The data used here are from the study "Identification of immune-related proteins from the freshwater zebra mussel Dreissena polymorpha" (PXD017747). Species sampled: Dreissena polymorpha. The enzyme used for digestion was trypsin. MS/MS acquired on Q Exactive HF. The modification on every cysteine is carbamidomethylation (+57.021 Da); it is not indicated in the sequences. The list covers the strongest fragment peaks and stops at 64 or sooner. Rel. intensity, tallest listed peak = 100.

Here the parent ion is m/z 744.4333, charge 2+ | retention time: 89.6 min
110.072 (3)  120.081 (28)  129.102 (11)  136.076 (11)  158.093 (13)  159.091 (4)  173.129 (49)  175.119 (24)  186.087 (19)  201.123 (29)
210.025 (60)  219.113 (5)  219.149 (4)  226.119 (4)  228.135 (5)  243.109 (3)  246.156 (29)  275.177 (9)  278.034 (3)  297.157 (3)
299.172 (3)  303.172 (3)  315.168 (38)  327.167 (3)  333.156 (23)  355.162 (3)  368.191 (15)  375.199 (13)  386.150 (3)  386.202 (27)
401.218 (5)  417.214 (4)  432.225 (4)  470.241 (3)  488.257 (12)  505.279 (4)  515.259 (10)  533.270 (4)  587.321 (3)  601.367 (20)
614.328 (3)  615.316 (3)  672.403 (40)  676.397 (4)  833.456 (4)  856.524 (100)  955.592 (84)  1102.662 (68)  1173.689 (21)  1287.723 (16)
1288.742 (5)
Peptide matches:
1. SLNAFVLAALLEAR	almost certain
Formula: C68H114N18O19
Precursor mass error: +0.9 ppm
From protein: CD109 antigen (DPMN_116580, A0A9D4QU28)
Residues: 1176-1189
Protein's organism: Dreissena polymorpha
Peak labels: {"120.081": "immonium F", "158.093": "y1-NH3+", "173.129": "a2+", "175.119": "y1+", "186.087": "internal NA", "201.123": "b2+", "219.113": "internal AF", "228.135": "internal LN", "246.156": "y2+", "297.157": "b3-H2O+", "299.172": "internal LNA", "315.168": "b3+", "333.156": "internal NAF", "368.191": "b4-H2O+", "375.199": "y3+", "386.202": "b4+", "432.225": "internal NAFV", "505.279": "a5+", "515.259": "b5-H2O+", "533.270": "b5+", "601.367": "y5+", "614.328": "b6-H2O+", "615.316": "b6-NH3+", "672.403": "y6+", "856.524": "y8+", "955.592": "y9+", "1102.662": "y10+", "1173.689": "y11+"}